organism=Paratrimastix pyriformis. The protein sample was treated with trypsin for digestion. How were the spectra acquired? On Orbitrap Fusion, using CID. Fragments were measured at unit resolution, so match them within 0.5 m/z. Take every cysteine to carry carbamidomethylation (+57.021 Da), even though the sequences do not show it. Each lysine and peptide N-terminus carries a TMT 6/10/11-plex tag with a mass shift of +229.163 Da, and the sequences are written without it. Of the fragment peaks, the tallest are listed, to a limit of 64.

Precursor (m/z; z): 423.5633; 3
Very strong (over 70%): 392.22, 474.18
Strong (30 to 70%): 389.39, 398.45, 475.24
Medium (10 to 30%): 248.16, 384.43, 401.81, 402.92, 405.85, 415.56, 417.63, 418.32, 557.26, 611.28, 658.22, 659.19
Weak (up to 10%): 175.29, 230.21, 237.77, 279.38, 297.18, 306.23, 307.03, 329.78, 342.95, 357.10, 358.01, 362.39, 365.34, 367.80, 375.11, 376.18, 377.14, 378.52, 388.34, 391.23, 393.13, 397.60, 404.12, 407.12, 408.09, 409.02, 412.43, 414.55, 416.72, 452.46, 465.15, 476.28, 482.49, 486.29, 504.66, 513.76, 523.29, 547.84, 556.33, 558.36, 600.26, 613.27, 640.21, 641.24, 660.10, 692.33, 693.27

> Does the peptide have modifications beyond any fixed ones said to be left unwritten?
None to report.

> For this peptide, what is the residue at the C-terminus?
Arginine, written R.

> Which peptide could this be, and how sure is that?
GAQATHPAMR (confidence 99%)

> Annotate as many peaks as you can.
474.18 → y4+
237.77 → y4++
611.28 → y5+
392.22 → y7++
486.29 → b3+
557.26 → b4+
658.22 → b5+
398.45 → b6++
389.39 → b6-H2O++
306.23 → y5++ or y2+
417.63 → p-H2O+++
475.24 → y4+ isotope
558.36 → b4+ isotope
659.19 → b5+ isotope

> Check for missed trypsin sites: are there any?
No site was missed.

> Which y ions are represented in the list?
y4, y5 and y7.

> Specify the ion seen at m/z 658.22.
The signal at m/z 658.22 is annotated b5+: the first 5 residues (GAQAT), charge 1+.